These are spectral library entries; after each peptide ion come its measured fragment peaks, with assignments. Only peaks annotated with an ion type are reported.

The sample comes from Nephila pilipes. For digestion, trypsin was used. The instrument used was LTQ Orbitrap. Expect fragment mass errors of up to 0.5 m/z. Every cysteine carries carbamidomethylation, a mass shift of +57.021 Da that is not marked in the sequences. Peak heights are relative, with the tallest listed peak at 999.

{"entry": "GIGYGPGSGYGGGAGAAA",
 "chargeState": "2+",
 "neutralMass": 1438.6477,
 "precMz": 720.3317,
 "peaks": [[289.15,131,"y4"],[391.13,336,"b4"],[448.20,123,"b5"],[474.33,129,"y7"],[531.17,335,"y8"],[671.18,139,"b8-H2O"],[689.11,179,"b8"],[694.18,190,"y9"],[711.45,314,"parent-H2O^2"],[746.38,100,"b9"],[751.38,222,"y10"],[909.16,276,"b10"],[992.33,568,"y13"],[1049.33,999,"y14"],[1151.32,508,"b14"],[1208.48,223,"b15"],[1261.40,131,"b16-H2O"],[1279.27,902,"b16"]]}
Probability: 99%

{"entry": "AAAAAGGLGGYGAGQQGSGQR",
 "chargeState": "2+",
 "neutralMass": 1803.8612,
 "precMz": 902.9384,
 "peaks": [[360.40,106,"y3"],[447.29,77,"y4"],[504.35,236,"y5"],[565.40,159,"b8-H2O"],[583.28,190,"b8"],[622.42,149,"b9-H2O"],[632.30,293,"y6"],[640.24,76,"b9"],[679.34,80,"b10-H2O"],[697.15,142,"b10 or y15^2"],[716.36,44,"y16-H2O^2"],[725.45,110,"y16^2"],[760.53,125,"y7"],[761.25,88,"y17^2"],[799.51,40,"y8-H2O"],[817.52,563,"y8"],[831.99,173,"y19^2"],[842.44,186,"b11-H2O"],[860.31,374,"b11"],[888.39,157,"y9"],[893.82,170,"parent-H2O^2"],[927.44,77,"y10-H2O"],[945.46,666,"y10"],[946.56,45,"y10+i"],[970.41,130,"b13-H2O"],[988.35,317,"b13"],[1027.33,29,"b14-H2O"],[1045.43,59,"b14"],[1108.69,320,"y11"],[1155.42,71,"b15-H2O"],[1165.48,391,"y12"],[1173.53,217,"b15"],[1205.62,49,"y13-NH3"],[1222.49,999,"y13"],[1283.72,65,"b16-H2O"],[1301.44,211,"b16"],[1335.53,66,"y14"],[1358.54,75,"b17"],[1392.59,202,"y15"],[1427.43,61,"b18-H2O"],[1445.43,134,"b18"],[1449.66,236,"y16"],[1520.61,59,"y17"],[1591.67,128,"y18"],[1630.50,130,"b20"]]}
Probability: 99%

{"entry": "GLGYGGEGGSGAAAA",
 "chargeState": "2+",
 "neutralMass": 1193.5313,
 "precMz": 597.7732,
 "peaks": [[228.07,70,"b3"],[448.35,246,"b5"],[504.41,465,"y7"],[561.17,237,"y8"],[588.82,999,"parent-H2O^2"],[634.23,519,"b7"],[691.27,378,"b8"],[747.31,437,"y10"],[786.43,72,"y11-H2O"],[804.33,219,"y11"],[835.47,107,"b10"],[945.23,207,"b12-H2O"],[967.48,72,"y12"],[1016.60,316,"b13-H2O"],[1034.33,740,"b13"]]}
Probability: 99%